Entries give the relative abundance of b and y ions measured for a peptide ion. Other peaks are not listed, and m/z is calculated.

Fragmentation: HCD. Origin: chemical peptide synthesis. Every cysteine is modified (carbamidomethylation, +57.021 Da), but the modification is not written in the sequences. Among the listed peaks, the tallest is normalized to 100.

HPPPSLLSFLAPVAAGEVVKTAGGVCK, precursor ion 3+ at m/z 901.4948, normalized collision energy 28
147.113; 9 = y1
235.119; 100 = b2
307.143; 24 = y2
332.172; 3 = b3
415.232; 5 = b8(2+)
460.255; 5 = y9(2+)
463.233; 5 = y4
488.766; 9 = b9(2+)
509.789; 6 = y10(2+)
520.255; 12 = y5
545.308; 16 = b10(2+)
574.311; 4 = y11(2+)
580.827; 20 = b11(2+)
591.292; 9 = y6
602.821; 14 = y12(2+)
629.341; 17 = b6
629.353; 17 = b12(2+)
638.340; 15 = y13(2+)
673.858; 16 = y14(2+)
678.887; 8 = b13(2+)
692.340; 20 = y7
714.406; 15 = b14(2+)
723.393; 5 = y15(2+)
742.425; 5 = b7
749.924; 8 = b15(2+)
771.919; 77 = y16(2+)
778.435; 5 = b16(2+)
807.438; 15 = y17(2+)
820.435; 25 = y8
829.457; 9 = b8
842.956; 9 = b17(2+)
892.491; 9 = b18(2+)
919.503; 28 = y9
937.514; 4 = y19(2+)
976.525; 15 = b9
981.030; 5 = y20(2+)
1018.571; 14 = y10
1037.572; 3 = y21(2+)
1056.596; 3 = b21(2+)
1089.609; 12 = b10
1147.614; 7 = y11
1160.646; 55 = b11
1186.156; 11 = y24(2+)
1204.635; 28 = y12
1234.683; 57 = y25(2+)
1275.673; 22 = y13
1283.209; 9 = y26(2+)
1346.710; 14 = y14
1542.831; 26 = y16
1613.868; 5 = y17

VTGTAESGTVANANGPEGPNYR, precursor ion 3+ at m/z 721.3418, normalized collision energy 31
175.119; 18 = y1
201.123; 37 = b2
258.145; 15 = b3
338.182; 18 = y2
416.701; 62 = y7(2+)
445.212; 14 = y8(2+)
549.278; 53 = y4
606.299; 100 = y5
735.342; 39 = y6
832.395; 93 = y7
889.416; 83 = y8
1003.459; 51 = y9
1074.496; 16 = y10
1188.539; 19 = y11

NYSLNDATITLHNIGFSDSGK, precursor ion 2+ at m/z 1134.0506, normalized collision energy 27
278.114; 60 = b2
291.166; 48 = y3
365.146; 33 = b3
493.225; 30 = y5
697.315; 69 = y7
924.442; 48 = y9
951.981; 28 = y18(2+)
995.497; 69 = y19(2+)
1061.501; 100 = y10
1077.029; 25 = y20(2+)
1174.585; 30 = y11
1275.633; 95 = y12
1388.717; 42 = y13
1560.802; 34 = y15
1789.871; 39 = y17
1976.935; 28 = b18

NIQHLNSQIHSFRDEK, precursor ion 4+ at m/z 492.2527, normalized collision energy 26
147.113; 7 = y1
228.134; 35 = b2
276.155; 62 = y2
306.819; 5 = y7(3+)
391.196; 7 = y6(2+)
416.211; 12 = y10(3+)
459.725; 70 = y7(2+)
493.252; 7 = b4
516.267; 39 = y8(2+)
537.606; 100 = y13(3+)
564.285; 26 = b14(3+)
580.292; 82 = y14(3+)
580.296; 82 = y9(2+)
617.987; 79 = y15(3+)
623.812; 44 = y10(2+)
680.834; 48 = y11(2+)
694.352; 7 = y5
737.376; 69 = y12(2+)
781.384; 29 = y6
805.905; 28 = y13(2+)
918.443; 17 = y7

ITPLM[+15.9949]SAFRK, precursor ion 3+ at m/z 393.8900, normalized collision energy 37
147.113; 8 = y1
215.139; 38 = b2
261.163; 2 = y4(2+)
303.214; 10 = y2
304.679; 4 = y5(2+)
312.192; 8 = b3
378.197; 12 = y6(2+)
434.739; 10 = y7(2+)
450.282; 26 = y3
483.266; 11 = y8(2+)
517.279; 2 = b9(2+)
521.319; 29 = y4
608.352; 100 = y5
755.387; 46 = y6
868.471; 21 = y7